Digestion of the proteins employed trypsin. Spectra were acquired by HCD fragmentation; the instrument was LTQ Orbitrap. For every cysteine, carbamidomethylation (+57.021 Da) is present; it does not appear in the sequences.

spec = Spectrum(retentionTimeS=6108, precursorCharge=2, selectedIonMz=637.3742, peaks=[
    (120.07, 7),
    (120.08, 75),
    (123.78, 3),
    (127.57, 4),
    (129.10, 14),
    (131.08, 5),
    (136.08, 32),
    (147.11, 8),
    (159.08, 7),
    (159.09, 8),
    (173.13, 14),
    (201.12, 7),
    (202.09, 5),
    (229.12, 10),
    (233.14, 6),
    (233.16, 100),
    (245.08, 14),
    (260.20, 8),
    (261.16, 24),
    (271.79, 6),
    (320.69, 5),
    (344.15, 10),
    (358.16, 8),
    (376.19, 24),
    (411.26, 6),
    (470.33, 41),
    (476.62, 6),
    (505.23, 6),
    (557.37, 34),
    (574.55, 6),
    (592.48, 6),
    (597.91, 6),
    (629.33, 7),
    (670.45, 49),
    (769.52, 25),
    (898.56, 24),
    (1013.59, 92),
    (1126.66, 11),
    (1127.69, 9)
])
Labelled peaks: Imm-F = 120.08; y1-H2O = 129.10; y1 = 147.11; int. LS-CO = 173.13; int. LS = 201.12; int. LD = 229.12; a2 = 233.16; int. DE = 245.08; y2 = 260.20; b2 = 261.16; int. DEV = 344.15; int. LDE = 358.16; b3 = 376.19; int. LSPL = 411.26; y4 = 470.33; b4 = 505.23; y5 = 557.37; y6 = 670.45; y7 = 769.52; y8 = 898.56; y9 = 1013.59; y10 = 1126.66
Shortlist:
1) FLDEVLSPLLK, 0.99
Calculated monoisotopic mass: 1272.7329 Da; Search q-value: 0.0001; Stretches of unproven order: P8-L9